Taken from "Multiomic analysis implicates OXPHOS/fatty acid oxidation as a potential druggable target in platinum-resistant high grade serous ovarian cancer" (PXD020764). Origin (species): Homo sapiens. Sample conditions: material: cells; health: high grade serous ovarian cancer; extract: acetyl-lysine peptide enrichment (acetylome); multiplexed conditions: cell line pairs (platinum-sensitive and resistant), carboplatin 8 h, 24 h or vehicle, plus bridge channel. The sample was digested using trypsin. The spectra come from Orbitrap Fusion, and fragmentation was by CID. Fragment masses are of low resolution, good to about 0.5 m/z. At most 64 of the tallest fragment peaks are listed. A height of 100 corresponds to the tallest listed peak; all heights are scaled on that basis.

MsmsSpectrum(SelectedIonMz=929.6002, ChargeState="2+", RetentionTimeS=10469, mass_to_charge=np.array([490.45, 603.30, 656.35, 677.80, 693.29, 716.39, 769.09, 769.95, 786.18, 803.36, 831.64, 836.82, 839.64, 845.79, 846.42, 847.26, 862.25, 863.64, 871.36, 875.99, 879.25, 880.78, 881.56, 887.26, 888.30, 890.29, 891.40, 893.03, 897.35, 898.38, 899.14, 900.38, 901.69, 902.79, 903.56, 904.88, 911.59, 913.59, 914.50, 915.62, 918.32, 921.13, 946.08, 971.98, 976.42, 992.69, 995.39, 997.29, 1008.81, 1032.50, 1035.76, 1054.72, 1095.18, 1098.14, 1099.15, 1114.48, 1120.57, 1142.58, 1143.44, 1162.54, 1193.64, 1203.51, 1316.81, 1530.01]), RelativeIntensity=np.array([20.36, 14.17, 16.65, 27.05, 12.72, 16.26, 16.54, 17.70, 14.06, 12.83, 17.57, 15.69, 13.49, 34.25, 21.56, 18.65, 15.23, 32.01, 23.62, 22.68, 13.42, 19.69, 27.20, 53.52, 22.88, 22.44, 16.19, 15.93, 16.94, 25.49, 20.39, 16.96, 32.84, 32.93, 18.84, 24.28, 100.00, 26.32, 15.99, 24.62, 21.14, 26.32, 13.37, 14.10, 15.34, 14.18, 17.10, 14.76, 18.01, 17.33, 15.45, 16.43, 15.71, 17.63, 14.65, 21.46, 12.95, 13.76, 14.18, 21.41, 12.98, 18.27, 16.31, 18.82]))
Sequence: [+229.1629]-VNVNLLIFLLNK[+229.1629]
Reliability: highly likely
Modifications: a TMT 6/10/11-plex tag on the N-terminus and a TMT 6/10/11-plex tag on K12 | Formula: C83[13C]8H154N18[15N]2O20 | Calculated monoisotopic mass: 1857.1857 Da | Precursor mass error: +0.1 ppm | Explained intensity: 11% | Backbone bonds with an ion: 7 of 11 | Measured neutral mass: 1857.186 Da | Order not fixed by the main ion series: N2-V3, N11-K12
Peak annotations: 490.45 is y2, 603.30 is y3, 656.35 is b4, 716.39 is y4, 863.64 is y5, 1142.58 is b8, 1316.81 is y9, 1530.01 is y11